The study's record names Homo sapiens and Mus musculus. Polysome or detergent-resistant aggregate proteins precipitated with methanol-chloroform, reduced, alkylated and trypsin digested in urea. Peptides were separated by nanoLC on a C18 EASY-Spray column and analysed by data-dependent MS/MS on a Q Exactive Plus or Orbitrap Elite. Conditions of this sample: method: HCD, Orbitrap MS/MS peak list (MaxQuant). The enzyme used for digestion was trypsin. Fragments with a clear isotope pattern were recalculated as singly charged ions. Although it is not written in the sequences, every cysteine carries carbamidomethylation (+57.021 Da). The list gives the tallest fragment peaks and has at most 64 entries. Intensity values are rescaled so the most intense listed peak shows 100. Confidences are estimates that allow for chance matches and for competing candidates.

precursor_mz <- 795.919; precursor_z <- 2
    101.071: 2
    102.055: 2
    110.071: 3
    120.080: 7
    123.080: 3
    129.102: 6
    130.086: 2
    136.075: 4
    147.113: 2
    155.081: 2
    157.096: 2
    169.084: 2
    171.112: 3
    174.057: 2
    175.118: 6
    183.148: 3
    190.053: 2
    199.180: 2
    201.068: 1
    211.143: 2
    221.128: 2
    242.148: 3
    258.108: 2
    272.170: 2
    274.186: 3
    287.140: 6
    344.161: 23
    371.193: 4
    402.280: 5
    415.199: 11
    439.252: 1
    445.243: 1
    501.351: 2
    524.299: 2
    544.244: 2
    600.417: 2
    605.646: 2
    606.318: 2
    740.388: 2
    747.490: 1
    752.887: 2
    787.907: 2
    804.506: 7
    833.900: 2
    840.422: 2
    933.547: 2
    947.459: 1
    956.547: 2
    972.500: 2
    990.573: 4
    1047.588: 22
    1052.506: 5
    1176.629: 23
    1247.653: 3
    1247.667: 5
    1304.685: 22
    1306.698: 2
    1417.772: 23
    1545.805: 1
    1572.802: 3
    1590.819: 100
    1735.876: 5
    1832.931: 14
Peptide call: [+42.0106]-MLGAEGGEGFVVKVR, almost certain, 99%
Modified residues: acetylation on the N-terminus
Chemical formula: C70H115N19O21S
Order taken from the database: none
Assignments: 1590.819 precursor, 1176.629 y11, 1417.772 y14, 344.161 b3, 1047.588 y10, 1304.685 y13, 415.199 b4, 120.080 imm(F), 804.506 y7, 287.140 b2, 175.118 y1, 1247.667 y12, 402.280 y3, 990.573 y9, 371.193 internal-LGAE, 242.148 internal-LGA, 274.186 y2, 171.112 internal-LG, 544.244 b5, 258.108 internal-GAE, 501.351 y4, 600.417 y5, 102.055 imm(E), 524.299 y10^2, 933.547 y8, 174.057 b1, 747.490 y6